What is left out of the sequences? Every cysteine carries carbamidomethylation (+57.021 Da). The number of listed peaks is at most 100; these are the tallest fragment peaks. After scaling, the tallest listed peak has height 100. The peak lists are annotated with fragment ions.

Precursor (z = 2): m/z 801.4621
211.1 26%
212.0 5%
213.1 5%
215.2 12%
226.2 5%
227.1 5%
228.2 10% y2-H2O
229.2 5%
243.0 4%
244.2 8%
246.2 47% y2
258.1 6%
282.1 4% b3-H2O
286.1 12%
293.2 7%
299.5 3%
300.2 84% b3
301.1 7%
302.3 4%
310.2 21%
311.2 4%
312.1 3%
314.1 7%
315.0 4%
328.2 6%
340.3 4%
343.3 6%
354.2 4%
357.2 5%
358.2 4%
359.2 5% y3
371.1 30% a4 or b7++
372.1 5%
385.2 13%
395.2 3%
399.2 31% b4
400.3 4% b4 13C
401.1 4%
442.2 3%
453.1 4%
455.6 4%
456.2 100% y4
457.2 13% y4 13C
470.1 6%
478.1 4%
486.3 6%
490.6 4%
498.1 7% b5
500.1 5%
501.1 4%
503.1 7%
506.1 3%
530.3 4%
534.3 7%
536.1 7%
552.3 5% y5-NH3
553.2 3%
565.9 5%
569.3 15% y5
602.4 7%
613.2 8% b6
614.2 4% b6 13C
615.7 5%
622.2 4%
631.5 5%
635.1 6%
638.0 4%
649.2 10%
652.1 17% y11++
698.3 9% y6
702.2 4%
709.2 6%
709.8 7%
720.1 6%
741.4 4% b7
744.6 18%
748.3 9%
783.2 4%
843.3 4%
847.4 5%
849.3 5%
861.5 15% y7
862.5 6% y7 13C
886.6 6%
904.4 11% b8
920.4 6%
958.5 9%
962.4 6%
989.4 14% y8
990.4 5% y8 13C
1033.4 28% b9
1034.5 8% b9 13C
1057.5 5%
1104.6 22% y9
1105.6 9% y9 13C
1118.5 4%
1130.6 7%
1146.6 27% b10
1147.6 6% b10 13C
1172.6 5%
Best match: IADVVDKYEIPLVK
ID confidence: 0.99
Alternatives: n/a
Molecular formula: C75H124N16O22 | Matched intensity: 55% | Bonds covered: 10 of 13 | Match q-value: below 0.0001 | Taxon: Bacillus subtilis | Precursor neutral mass: 1600.910 Da | Order not fixed by the main ion series: I1-D3, V13-K14

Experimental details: The sample was prepared from Bacillus subtilis subsp. subtilis NCIB 3610 = ATCC 6051 = DSM 10. Experimental condition: strain: NCIB 3610; material: pellicle biofilm cells; time: 28 h. Proteolytic enzyme: trypsin. Tandem mass spectra were obtained by HCD. MS2 resolution: low (0.5 m/z tolerance).